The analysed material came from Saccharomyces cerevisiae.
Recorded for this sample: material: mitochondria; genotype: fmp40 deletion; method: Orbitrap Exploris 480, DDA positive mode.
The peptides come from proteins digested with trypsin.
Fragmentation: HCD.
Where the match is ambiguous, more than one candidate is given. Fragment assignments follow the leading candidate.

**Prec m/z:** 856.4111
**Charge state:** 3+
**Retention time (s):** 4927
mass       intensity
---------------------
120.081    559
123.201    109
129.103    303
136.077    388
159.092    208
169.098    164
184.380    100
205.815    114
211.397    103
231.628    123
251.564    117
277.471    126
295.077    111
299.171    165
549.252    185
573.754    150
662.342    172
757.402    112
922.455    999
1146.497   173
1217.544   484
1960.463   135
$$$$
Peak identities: {"549.252": "y5", "662.342": "y6 +L", "922.455": "y8 +PY", "1146.497": "b9", "573.754": "b9^2+", "1217.544": "b10 +A", "129.103": "y1-H2O", "136.077": "imm Y", "159.092": "imm W"}
Peptide: KSIEEWEEDAIESVPYLASDEK
Confidence in the match: 60%
Could also be: none close